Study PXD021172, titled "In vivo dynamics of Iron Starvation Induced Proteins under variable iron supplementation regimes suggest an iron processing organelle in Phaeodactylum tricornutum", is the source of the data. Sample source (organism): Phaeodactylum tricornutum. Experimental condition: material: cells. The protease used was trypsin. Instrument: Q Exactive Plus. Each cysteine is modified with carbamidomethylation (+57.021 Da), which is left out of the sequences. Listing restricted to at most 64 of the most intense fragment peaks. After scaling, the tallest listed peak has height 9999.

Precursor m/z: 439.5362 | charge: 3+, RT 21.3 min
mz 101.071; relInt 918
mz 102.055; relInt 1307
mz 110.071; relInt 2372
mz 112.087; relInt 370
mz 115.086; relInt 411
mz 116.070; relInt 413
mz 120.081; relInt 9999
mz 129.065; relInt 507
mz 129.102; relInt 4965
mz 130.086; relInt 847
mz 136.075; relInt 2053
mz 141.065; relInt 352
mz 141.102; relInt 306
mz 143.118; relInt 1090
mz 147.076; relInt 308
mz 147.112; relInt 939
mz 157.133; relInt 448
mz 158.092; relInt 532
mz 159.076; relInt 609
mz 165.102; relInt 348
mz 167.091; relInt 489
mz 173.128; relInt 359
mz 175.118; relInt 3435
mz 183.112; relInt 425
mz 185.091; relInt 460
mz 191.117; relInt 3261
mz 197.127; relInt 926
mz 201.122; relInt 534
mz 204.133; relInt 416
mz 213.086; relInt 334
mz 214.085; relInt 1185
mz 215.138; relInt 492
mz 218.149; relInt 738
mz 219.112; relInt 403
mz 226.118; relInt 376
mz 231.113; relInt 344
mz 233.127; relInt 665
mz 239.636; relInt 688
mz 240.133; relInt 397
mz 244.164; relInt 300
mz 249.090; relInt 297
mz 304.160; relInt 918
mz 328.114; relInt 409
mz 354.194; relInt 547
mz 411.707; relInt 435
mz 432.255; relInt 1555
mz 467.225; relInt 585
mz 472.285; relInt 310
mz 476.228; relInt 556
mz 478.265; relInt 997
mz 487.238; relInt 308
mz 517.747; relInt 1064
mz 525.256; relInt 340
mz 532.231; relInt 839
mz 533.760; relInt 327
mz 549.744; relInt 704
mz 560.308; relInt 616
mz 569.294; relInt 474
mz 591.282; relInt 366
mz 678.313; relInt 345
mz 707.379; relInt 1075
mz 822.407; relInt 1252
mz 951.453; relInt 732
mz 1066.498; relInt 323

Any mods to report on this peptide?
Yes: oxidation on M3.

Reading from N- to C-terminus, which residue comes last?
Arginine, R.

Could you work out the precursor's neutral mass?
1315.587 Da, the result of (m/z minus 1.00728) times 3.

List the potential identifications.
AFM[Oxidation]EDFQKER (99%)

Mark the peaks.
120.081: immonium F | 175.118: y1 | 191.117: a2 | 432.255: y3 | 102.055: immonium E | 822.407: y6 | 707.379: y5 | 517.747: y8-CH4SO(2+) | 101.071: immonium Q | 304.160: y2 | 951.453: y7 | 549.744: y8(2+) | 560.308: y4 | 467.225: y7-H2O(2+) | 476.228: y7(2+) | 354.194: y5(2+) | 158.092: y1-NH3 | 411.707: y6(2+) | 219.112: b2 | 112.087: immonium R-NH3

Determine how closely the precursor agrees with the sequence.
Error +0.1 ppm vs. calculated m/z 439.5362.